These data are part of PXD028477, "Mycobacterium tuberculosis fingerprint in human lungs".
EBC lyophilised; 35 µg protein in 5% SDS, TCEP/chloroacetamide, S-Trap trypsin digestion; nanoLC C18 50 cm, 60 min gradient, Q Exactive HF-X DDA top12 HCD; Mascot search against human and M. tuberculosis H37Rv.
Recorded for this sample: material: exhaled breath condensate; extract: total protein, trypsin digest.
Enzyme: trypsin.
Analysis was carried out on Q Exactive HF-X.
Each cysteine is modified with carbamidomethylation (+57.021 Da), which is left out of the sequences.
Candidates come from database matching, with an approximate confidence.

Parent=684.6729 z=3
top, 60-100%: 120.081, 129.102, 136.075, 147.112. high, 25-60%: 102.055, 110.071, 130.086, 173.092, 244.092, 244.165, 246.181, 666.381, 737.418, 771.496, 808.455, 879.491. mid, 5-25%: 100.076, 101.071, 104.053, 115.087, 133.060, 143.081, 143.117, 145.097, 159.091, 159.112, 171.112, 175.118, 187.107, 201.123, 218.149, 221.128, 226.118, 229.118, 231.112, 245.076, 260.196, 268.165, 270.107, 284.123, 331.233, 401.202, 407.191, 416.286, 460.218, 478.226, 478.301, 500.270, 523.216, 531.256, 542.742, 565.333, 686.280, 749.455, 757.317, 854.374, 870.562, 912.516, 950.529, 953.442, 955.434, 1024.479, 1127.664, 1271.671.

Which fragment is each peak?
{"y1 +K": 147.112, "y2 +I": 260.196, "y3 +A": 331.233, "y4 +F": 478.301, "y5 +S": 565.333, "y6 +T": 666.381, "y7 +A": 737.418, "y8 +A": 808.455, "y9 +A": 879.491, "y10 +A": 950.529, "b2 +AT": 173.092, "b4 +LD": 401.202, "b5 +V": 500.270, "y1-H2O": 129.102, "y1-NH3": 130.086, "b3-H2O": 268.165, "b10-H2O": 955.434, "a2": 145.097, "internal AA-CO": 115.087, "internal AA": 143.081, "internal LD-CO": 201.123, "internal LD": 229.118, "internal DE": 245.076, "internal ATSF": 407.191, "Imm-E": 102.055, "Imm-F": 120.081}

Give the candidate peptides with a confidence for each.
1. ATLDVDEAGTEAAAATSFAIK [firm]

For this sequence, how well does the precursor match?
m/z (calc) = 684.6759; error = -4.4 ppm.

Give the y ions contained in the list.
y1, y2, y3, y4, y5, y6, y7, y8, y9 and y10.

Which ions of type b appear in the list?
b2, b4 and b5.

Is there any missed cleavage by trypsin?
No missed sites.